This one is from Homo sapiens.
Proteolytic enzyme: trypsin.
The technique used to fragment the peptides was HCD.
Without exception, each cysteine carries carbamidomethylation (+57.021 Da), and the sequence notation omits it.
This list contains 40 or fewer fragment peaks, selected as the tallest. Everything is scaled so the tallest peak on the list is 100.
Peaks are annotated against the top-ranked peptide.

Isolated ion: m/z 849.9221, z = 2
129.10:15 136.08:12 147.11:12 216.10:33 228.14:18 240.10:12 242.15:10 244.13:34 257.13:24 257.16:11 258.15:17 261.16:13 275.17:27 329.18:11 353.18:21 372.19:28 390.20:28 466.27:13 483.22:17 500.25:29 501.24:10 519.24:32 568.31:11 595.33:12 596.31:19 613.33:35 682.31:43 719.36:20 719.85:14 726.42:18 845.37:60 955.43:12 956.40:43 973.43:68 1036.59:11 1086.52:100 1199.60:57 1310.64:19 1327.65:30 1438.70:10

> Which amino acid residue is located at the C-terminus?
K = lysine.

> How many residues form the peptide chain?
14 amino acid residues.

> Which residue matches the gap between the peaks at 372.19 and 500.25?
The spacing comes out at 128.06. That corresponds to glutamine (Q), residue mass 128.06.

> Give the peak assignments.
147.11 y1
275.17 y2
390.20 y3
519.24 y4
682.31 y5
845.37 y6
973.43 y7
1086.52 y8
1199.60 y9
1327.65 y10
244.13 b3
372.19 b4
500.25 b5
613.33 b6
726.42 b7
129.10 y1-H2O
257.16 y2-H2O
258.15 y2-NH3
955.43 y7-H2O
956.40 y7-NH3
1310.64 y10-NH3
1438.70 y11-NH3
719.36 y11-H2O^2
719.85 y11-NH3^2
483.22 b5-NH3
595.33 b6-H2O
596.31 b6-NH3
228.14 int(VQ)
242.15 int(QL)
257.13 int(QQ)
136.08 immonium Y

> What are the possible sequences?
SGVQQLIQYYQ[Deamidated]DQK [confident]

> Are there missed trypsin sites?
Count: 0.

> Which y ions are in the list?
y1, y2, y3, y4, y5, y6, y7, y8, y9 and y10.